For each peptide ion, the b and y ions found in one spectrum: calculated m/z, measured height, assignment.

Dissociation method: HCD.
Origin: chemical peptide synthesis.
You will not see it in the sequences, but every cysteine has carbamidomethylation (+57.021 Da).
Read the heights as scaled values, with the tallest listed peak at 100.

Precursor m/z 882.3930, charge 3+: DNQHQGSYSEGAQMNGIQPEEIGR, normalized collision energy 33
175.119 25 y1
232.140 20 y2
345.224 21 y3
350.685 7 y6²⁺
384.157 6 b7²⁺
474.267 12 y4
495.195 16 b4
623.253 13 b5
637.755 8 b12²⁺
680.275 8 b6
700.362 100 y6
767.305 15 b14²⁺
767.307 15 b7
828.421 43 y7
930.370 11 b8
941.505 14 y8
998.527 32 y9
1017.402 7 b9
1146.445 10 b10
1203.466 9 b11
1274.503 18 b12
1402.562 15 b13

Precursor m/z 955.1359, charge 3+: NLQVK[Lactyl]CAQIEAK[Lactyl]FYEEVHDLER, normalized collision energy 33
175.119 25 y1
228.134 53 b2
304.162 9 y2
335.169 5 y5²⁺
356.193 100 b3
417.246 33 y3
449.225 9 y7²⁺
455.261 22 b4
513.746 3 y8²⁺
532.273 34 y4
595.278 7 y9²⁺
628.819 7 b10²⁺
655.377 6 b5
668.812 7 y10²⁺
669.331 62 y5
768.400 34 y6
768.870 9 y11²⁺
804.389 8 y12²⁺
868.910 8 y13²⁺
897.442 34 y7
925.452 8 y14²⁺
989.481 4 y15²⁺
1025.000 13 y16²⁺
1026.485 45 y8
1189.548 85 y9
1256.630 15 b10
1336.617 82 y10
1536.733 36 y11
1607.770 42 y12
1736.813 40 y13
1849.897 13 y14
1977.955 4 y15

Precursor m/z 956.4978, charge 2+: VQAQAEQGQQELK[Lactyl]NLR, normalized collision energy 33
175.119 28 y1
228.134 70 b2
288.203 15 y2
299.171 35 b3
402.246 38 y3
427.230 13 b4
498.267 9 b5
602.362 32 y4
627.310 7 b6
715.446 32 y5
755.368 4 b7
812.390 2 b8
844.489 31 y6
972.547 38 y7
1100.606 16 y8
1157.627 100 y9
1197.549 2 b11
1285.686 69 y10
1310.634 2 b12
1414.729 63 y11
1485.766 74 y12
1613.824 13 y13
1684.861 31 y14

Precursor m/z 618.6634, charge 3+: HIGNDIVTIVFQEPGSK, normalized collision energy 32
147.113 18 y1
234.145 11 y2
251.150 17 b2
291.166 10 y3
308.172 1 b3
325.666 17 b6²⁺
375.201 9 b7²⁺
388.219 100 y4
425.725 14 b8²⁺
517.262 26 y5
537.242 48 b5
553.298 1 y10²⁺
645.320 19 y6
650.326 60 b6
659.374 4 y12²⁺
669.364 6 b12²⁺
749.394 25 b7
782.412 3 b14²⁺
792.389 62 y7
850.442 20 b8
891.457 36 y8
963.526 12 b9
1004.541 4 y9
1062.594 15 b10
1105.589 9 y10

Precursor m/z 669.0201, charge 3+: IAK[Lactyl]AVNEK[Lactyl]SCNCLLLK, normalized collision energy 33
147.113 72 y1
185.128 19 b2
187.144 5 y3²⁺
260.197 47 y2
373.281 27 y3
385.245 100 b3
456.282 61 b4
486.365 14 y4
504.254 8 y8²⁺
555.350 41 b5
669.393 18 b6
798.436 41 b7
810.908 11 y13²⁺
910.966 11 y14²⁺
998.552 4 b8
1007.501 9 y8
1450.703 5 y11

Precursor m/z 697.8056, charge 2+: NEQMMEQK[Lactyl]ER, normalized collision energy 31
175.119 100 y1
244.093 68 b2
304.162 26 y2
372.151 73 b3
446.713 3 y6²⁺
503.192 9 b4
504.278 40 y3
632.336 34 y4
640.784 1 y9²⁺
761.379 58 y5
763.275 1 b6
892.419 51 y6
1023.460 34 y7
1091.450 1 b8
1151.518 6 y8

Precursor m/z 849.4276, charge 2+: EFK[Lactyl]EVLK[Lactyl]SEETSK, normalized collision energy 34
147.113 20 y1
234.145 17 y2
277.118 5 b2
335.193 27 y3
464.235 19 y4
477.234 56 b3
593.278 14 y5
606.277 15 b4
680.310 100 y6
705.345 8 b5
880.426 74 y7
993.510 96 y8
1092.578 60 y9
1221.621 60 y10
1421.737 14 y11

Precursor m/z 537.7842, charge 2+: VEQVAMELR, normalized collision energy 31
175.119 36 y1
229.118 18 b2
288.203 7 y2
310.165 3 y5²⁺
357.177 15 b3
359.699 1 y6²⁺
456.245 2 b4
548.286 16 y4
619.323 31 y5
718.392 25 y6
846.450 100 y7
975.493 1 y8

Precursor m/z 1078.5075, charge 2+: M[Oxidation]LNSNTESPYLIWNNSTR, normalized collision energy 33
175.119 46 y1
261.127 40 b2
276.167 4 y2
363.199 10 y3
375.170 18 b3
462.202 8 b4
477.242 12 y4
576.245 4 b5
591.284 33 y5
677.292 3 b6
777.364 96 y6
890.448 40 y7
893.367 3 b8
1003.532 27 y8
1166.595 7 y9
1263.648 100 y10
1350.680 53 y11
1479.723 21 y12
1580.770 21 y13
1694.813 11 y14
1781.845 10 y15
1895.888 5 y16

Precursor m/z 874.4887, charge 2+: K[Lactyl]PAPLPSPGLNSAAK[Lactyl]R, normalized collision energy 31
175.119 13 y1
298.176 25 b2
369.213 100 b3
375.235 2 y2
446.272 2 y3
466.266 6 b4
493.275 20 y9²⁺
517.309 3 y4
579.350 22 b5
585.317 19 y11²⁺
604.341 3 y5
616.338 4 b12²⁺
641.859 2 y12²⁺
676.403 1 b6
690.386 8 y13²⁺
718.384 3 y6
725.904 8 y14²⁺
763.435 4 b7
774.431 9 y15²⁺
787.433 1 b15²⁺
831.468 7 y7
888.490 1 y8
985.543 19 y9
1030.593 2 b10
1072.575 6 y10
1169.627 80 y11
1231.668 2 b12
1282.711 5 y12
1373.742 1 b14
1379.764 38 y13
1450.801 9 y14
1547.854 1 y15
1573.858 1 b15

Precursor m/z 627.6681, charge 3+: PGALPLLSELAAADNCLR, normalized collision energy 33
155.081 5 b2
175.119 20 y1
226.119 24 b3
288.203 5 y2
339.203 33 b4
374.674 2 y6²⁺
436.255 14 b5
448.234 8 y3
549.340 53 b6
562.277 45 y4
662.424 24 b7
677.304 55 y5
748.341 78 y6
749.456 8 b8
819.378 100 y7
878.498 59 b9
890.415 83 y8
991.582 12 b10
1003.499 22 y9
1062.619 6 b11
1132.542 4 y10
1133.656 1 b12
1219.574 8 y11
1332.658 1 y12